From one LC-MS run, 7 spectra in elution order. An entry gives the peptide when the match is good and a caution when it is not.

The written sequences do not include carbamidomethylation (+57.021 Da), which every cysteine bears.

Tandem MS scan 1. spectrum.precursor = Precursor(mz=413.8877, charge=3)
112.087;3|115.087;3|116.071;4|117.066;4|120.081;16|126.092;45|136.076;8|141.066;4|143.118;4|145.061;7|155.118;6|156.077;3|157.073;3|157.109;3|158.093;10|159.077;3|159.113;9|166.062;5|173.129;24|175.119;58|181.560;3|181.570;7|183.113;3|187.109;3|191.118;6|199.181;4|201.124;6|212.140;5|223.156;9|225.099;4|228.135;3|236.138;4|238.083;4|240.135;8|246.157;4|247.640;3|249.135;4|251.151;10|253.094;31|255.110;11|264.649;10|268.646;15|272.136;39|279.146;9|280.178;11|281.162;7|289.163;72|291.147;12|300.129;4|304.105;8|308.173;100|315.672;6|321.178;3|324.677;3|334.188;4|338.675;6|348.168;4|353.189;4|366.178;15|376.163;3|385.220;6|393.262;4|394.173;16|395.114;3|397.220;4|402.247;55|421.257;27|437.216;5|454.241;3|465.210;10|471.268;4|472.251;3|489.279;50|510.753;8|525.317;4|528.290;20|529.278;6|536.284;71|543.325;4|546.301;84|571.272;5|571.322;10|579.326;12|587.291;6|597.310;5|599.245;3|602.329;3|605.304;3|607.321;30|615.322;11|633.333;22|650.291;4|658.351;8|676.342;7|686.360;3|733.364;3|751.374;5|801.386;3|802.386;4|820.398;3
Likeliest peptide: K[+42.0106]HIDASGSINR [near certain, 99%]
PTMs: acetylation on K1 | Theoretical neutral mass: 1238.6367 Da | Order not fixed by the main ion series: K1-H2
Peak identities: 308.173 (b2), 546.301 (y5), 289.163 (y2), 536.284 (b4), 175.119 (y1), 402.247 (y3), 489.279 (y4), 126.092 (imm(K(ac)-NH3)), 272.136 (y2-NH3), 607.321 (b5), 421.257 (b3), 173.129 (internal SI-CO), 633.333 (y6), 528.290 (y5-H2O), 366.178 (internal HID), 268.646 (b4++), 291.147 (b2-NH3), 579.326 (a5), 280.178 (a2), 615.322 (y6-H2O), 158.093 (y1-NH3), 264.649 (y5-H2O++), 251.151 (internal HI), 223.156 (internal HI-CO), 145.061 (internal SG), 676.342 (b6-H2O), 385.220 (y3-NH3), 529.278 (y5-NH3), 338.675 (b6-H2O++), 201.124 (internal SI), 751.374 (b7), 437.216 (internal HIDA), 393.262 (a3), 471.268 (y4-H2O), 143.118 (a1), 117.066 (internal SG-CO), 236.138 (y4-H2O++), 141.066 (internal AS-H2O), 733.364 (b7-H2O), 112.087 (imm(R-NH3)), 159.077 (internal AS), 228.135 (internal IN), 472.251 (y4-NH3), 820.398 (b8-H2O), 686.360 (y7-H2O), 801.386 (y8-H2O), 183.113 (internal SI-H2O), 157.109 (y1-H2O)

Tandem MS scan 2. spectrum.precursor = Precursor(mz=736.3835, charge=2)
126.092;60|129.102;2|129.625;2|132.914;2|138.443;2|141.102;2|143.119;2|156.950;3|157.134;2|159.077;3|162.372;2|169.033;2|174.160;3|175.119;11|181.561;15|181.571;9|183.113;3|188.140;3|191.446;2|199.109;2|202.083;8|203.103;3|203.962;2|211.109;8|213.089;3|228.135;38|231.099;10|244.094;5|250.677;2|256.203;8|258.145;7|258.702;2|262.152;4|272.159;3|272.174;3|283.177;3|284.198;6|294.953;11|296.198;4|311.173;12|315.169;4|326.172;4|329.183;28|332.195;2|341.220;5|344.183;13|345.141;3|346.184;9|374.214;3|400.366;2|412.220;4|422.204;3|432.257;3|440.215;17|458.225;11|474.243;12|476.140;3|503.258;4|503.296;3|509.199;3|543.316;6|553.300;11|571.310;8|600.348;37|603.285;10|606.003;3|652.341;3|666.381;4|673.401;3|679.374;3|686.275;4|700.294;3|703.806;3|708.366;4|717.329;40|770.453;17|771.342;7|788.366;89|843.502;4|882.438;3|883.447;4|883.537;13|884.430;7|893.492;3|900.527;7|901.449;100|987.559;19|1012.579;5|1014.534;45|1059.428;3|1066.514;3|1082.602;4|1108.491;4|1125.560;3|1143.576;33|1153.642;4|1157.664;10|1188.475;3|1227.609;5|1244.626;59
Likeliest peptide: GK[+42.0106]TEILANEQGNR [near certain, 99%]
PTMs: acetylation on K2 | Theoretical neutral mass: 1470.7427 Da | Organism: Saccharomyces cerevisiae | Order not fixed by the main ion series: G1-K2, G11-N12
Peak identities: 901.449 (y8), 788.366 (y7), 126.092 (imm(K(ac)-NH3)), 1244.626 (y11), 1014.534 (y9), 717.329 (y6), 228.135 (b2), 1143.576 (y10), 329.183 (b3), 440.215 (b4-H2O), 344.183 (internal TEI), 311.173 (b3-H2O), 474.243 (y4), 458.225 (b4), 553.300 (b5-H2O), 175.119 (y1), 603.285 (y5), 231.099 (internal TE), 346.184 (y3), 211.109 (b2-NH3), 571.310 (b5), 884.430 (y8-NH3), 771.342 (y7-NH3), 543.316 (a5), 244.094 (internal NE), 1227.609 (y11-NH3), 883.447 (y8-H2O), 666.381 (b6-H2O), 326.172 (internal TEI-H2O), 1125.560 (y10-H2O), 203.103 (internal TE-CO), 213.089 (internal TE-H2O), 272.159 (internal K[+42.0106]T), 143.119 (imm(K(ac)))

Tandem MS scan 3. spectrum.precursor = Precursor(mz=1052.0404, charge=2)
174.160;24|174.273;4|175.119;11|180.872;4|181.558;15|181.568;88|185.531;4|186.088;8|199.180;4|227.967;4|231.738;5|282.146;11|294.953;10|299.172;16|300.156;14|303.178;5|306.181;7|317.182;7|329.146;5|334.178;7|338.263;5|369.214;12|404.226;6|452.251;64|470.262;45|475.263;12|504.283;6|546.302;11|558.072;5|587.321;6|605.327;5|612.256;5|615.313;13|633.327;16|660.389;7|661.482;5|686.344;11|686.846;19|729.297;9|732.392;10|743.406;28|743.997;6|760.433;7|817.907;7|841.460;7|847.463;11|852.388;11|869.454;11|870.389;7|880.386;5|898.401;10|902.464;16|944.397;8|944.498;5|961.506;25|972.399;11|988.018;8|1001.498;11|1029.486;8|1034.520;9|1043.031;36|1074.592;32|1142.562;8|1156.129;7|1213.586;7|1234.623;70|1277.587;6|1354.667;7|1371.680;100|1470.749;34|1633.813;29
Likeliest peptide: EK[+42.0106]K[+42.0106]YVHCLNSTLAATQR [very likely, 90%]
PTMs: acetylation on K2 and acetylation on K3 | Theoretical neutral mass: 2102.0579 Da | Organism: Saccharomyces cerevisiae | Order not fixed by the main ion series: E1-K2, T11-L12
Peak identities: 1371.680 (y12), 1234.623 (y11), 452.251 (b3-H2O), 470.262 (b3), 1043.031 (prec-H2O++), 1470.749 (y13), 1074.592 (y10), 1633.813 (y14), 743.406 (y7-NH3), 961.506 (y9), 633.327 (b4), 902.464 (y15++), 300.156 (b2), 615.313 (b4-H2O), 475.263 (y4), 869.454 (b6), 175.119 (y1), 847.463 (y8), 282.146 (b2-H2O), 546.302 (y5), 686.344 (y12++), 732.392 (b5), 1142.562 (b8), 1029.486 (b7), 306.181 (internal K[+42.0106]Y-CO), 334.178 (internal K[+42.0106]Y), 841.460 (a6), 1354.667 (y12-NH3), 760.433 (y7), 404.226 (y3), 504.283 (internal K[+42.0106]K[+42.0106]Y), 605.327 (a4), 303.178 (y2)

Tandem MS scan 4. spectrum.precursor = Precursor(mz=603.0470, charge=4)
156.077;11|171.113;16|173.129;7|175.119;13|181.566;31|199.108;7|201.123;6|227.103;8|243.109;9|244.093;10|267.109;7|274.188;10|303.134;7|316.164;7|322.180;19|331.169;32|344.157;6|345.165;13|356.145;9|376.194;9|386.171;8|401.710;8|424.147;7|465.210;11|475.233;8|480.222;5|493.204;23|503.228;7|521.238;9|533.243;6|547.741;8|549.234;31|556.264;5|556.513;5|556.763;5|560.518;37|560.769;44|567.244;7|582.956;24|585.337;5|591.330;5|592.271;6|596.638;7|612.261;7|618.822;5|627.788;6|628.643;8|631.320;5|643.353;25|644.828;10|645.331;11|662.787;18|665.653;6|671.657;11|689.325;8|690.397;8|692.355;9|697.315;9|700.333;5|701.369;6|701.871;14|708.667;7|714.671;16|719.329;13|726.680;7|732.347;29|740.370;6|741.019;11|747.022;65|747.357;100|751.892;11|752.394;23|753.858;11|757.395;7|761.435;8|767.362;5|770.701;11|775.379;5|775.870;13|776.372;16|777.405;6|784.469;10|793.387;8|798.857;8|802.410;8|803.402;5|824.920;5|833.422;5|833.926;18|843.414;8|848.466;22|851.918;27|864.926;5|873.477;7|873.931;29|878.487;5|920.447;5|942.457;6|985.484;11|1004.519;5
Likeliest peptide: no confident match

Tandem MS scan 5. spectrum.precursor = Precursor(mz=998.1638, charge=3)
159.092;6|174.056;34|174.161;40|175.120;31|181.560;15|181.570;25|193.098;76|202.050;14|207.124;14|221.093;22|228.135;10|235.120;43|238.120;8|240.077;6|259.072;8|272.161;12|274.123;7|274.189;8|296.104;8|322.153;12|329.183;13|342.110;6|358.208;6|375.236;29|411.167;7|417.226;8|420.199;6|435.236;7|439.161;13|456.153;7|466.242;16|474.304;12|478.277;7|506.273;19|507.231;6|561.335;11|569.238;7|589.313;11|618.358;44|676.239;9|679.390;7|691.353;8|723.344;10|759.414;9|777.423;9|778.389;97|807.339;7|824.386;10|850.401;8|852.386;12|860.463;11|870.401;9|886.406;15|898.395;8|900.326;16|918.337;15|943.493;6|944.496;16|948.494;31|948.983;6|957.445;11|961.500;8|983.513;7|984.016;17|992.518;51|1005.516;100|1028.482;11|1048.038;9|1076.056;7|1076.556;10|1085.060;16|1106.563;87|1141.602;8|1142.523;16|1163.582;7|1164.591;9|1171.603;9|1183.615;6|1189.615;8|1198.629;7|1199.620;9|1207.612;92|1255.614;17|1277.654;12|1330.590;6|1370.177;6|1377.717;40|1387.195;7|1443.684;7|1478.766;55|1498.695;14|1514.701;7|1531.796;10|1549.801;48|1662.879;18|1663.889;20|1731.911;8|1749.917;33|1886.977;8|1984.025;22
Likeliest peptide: LYEVKGM[+15.9949]RWAGNANELNAAYAADGYAR selected as M+2 [likely, 80%]; or LYEVKGM[+15.9949]RWAGN[+0.9840]ANELNAAYAADGYAR selected as M+1 [long shot, 5%]
A deamidated peptide is hard to tell from a heavier isotope of the unmodified one.
Organism: Saccharomyces cerevisiae
Peak identities, assuming the first: 175.120 (y1), 1255.614 (y12), 466.242 (y4), 1142.523 (y11), 886.406 (y8), 1498.695 (y14), 1028.482 (y10), 957.445 (y9), 723.344 (y7), 159.092 (imm(W))

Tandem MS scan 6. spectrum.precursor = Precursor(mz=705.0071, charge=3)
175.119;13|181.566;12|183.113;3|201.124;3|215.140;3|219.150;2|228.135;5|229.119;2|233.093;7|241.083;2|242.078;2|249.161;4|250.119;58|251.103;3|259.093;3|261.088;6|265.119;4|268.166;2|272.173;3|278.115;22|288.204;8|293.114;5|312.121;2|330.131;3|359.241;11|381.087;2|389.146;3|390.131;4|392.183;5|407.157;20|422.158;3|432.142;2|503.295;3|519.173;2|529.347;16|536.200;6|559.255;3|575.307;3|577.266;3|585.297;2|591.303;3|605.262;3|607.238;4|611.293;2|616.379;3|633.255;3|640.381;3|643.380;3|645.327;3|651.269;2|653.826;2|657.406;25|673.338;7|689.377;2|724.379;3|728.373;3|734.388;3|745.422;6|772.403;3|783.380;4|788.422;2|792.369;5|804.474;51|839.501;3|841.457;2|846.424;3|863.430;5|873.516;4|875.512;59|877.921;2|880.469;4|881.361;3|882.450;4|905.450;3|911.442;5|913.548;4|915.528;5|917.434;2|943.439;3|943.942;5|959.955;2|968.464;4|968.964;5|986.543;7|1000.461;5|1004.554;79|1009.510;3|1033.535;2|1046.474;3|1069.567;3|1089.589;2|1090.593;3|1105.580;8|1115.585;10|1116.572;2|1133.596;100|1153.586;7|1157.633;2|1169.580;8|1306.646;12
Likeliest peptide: unknown

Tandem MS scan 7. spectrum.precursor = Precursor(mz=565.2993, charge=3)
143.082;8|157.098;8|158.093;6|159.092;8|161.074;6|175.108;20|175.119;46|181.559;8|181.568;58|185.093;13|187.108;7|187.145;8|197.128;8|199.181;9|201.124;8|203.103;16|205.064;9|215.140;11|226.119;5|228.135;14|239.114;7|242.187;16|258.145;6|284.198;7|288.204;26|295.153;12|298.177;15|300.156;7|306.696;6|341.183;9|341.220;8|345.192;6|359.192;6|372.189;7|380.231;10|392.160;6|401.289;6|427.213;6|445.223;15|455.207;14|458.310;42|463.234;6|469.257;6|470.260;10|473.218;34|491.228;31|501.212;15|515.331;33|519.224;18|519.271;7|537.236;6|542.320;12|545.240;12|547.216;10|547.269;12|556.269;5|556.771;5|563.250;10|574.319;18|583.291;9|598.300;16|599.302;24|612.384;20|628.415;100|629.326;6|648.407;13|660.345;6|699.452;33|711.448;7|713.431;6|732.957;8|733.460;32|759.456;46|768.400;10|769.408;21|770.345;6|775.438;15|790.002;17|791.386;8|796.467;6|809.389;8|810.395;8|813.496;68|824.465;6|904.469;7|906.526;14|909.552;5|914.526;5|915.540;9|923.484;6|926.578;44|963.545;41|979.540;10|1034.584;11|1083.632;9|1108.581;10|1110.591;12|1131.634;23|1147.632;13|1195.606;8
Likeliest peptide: GM[+15.9949]TSK[+42.0106]PAGFMK[+42.0106]K[+42.0106]LR [very likely, 90%]
PTMs: oxidation on M2, acetylation on K5, acetylation on K11 and acetylation on K12 | Theoretical neutral mass: 1692.8691 Da | Organism: Saccharomyces cerevisiae | Order not fixed by the main ion series: G1-M2, T3-K5
Peak identities: 628.415 (y4), 175.119 (y1), 759.456 (y5), 458.310 (y3), 963.545 (y7), 288.204 (y2), 1131.634 (y9), 906.526 (y6), 545.240 (b5-H2O), 1034.584 (y8), 563.250 (b5), 380.231 (y5++), 205.064 (b2), 341.183 (internal TSK[+42.0106]-H2O), 359.192 (internal TSK[+42.0106]), 770.345 (b8-H2O), 158.093 (y1-NH3), 226.119 (internal PAG)

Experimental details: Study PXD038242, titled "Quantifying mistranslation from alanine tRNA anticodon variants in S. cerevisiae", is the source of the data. Sample origin: Saccharomyces cerevisiae. The protease here was trypsin. The spectra come from Orbitrap Eclipse, and fragmentation was by HCD.